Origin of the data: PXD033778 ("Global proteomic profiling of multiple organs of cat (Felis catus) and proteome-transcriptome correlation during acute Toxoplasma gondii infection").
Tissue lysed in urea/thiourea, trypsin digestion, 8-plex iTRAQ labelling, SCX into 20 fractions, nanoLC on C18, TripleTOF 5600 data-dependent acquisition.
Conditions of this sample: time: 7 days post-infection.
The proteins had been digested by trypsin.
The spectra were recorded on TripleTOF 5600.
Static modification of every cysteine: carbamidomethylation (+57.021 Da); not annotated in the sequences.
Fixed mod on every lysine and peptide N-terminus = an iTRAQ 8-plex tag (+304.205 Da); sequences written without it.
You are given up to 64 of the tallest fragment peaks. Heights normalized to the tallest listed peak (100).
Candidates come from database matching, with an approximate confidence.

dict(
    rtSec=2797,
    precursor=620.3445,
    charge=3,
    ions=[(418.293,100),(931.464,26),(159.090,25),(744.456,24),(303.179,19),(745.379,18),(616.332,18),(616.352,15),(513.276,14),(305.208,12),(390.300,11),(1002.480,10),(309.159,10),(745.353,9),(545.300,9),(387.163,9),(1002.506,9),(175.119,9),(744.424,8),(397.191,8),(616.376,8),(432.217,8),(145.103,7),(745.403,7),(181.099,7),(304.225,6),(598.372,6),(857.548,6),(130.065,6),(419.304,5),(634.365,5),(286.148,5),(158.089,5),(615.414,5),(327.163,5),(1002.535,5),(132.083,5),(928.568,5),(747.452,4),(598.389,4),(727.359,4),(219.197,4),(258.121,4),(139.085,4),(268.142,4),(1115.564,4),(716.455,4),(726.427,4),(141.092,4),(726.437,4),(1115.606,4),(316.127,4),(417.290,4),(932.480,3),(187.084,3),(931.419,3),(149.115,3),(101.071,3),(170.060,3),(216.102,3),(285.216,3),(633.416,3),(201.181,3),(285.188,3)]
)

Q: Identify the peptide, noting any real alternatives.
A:
  LPTQLAWEALEQR - 0.99

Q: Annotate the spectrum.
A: 175.119 = y1 | 303.179 = y2 | 432.217 = y3 | 545.300 = y4 | 616.332 = y5 | 745.379 = y6 | 931.464 = y7 | 1002.506 = y8 | 1115.564 = y9 | 418.293 = b1 | 744.456 = b4 | 857.548 = b5 | 928.568 = b6 | 158.089 = y1-NH3 | 286.148 = y2-NH3 | 727.359 = y6-H2O | 598.389 = b3-H2O | 726.437 = b4-H2O | 390.300 = a1 | 716.455 = a4 | 258.121 = internal-AW | 316.127 = internal-WE | 327.163 = internal-PTQ | 387.163 = internal-AWE | 101.071 = immonium Q | 159.090 = immonium W | 305.208 = whole tag

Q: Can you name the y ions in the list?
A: y1, y2, y3, y4, y5, y6, y7, y8 and y9.